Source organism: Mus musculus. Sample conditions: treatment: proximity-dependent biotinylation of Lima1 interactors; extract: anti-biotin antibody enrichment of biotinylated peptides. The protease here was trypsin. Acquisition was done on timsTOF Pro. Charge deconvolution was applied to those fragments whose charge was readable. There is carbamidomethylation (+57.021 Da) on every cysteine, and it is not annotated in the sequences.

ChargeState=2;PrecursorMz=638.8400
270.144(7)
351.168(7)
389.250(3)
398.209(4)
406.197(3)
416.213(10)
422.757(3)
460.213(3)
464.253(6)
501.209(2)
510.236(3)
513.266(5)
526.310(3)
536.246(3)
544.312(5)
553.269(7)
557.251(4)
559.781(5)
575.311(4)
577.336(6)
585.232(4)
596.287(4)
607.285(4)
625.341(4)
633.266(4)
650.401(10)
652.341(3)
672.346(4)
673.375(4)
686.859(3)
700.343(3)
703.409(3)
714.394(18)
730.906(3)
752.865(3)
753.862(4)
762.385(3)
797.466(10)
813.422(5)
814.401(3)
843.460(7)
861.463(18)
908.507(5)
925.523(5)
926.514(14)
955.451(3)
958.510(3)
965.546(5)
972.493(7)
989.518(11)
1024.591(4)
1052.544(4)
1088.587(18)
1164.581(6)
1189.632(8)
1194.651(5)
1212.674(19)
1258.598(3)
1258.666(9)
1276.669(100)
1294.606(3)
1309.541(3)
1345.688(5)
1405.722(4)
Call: STVQFHILGM[+15.9949]K
Estimated confidence: 0.99
Modifications: oxidation on M10; Precursor mass error: +0.7 ppm; Intensity explained: 57%; Bonds covered: 8 of 10; Protein's organism: Mus musculus; Observed mass: 1275.665 Da; Residues the ladder does not order: G9-K11
Ion assignments:
mz,ion
1276.67,p
714.39,y6
861.46,y7
1088.59,y9
926.51,b8
989.52,y8
797.47,y7-CH4SO
416.21,b4
1189.63,y10
351.17,y3
270.14,b3-H2O
972.49,y8-NH3
577.34,y5
464.25,y4
925.52,y8-CH4SO
813.42,b7
672.35,a6
1024.59,y9-CH4SO
700.34,b6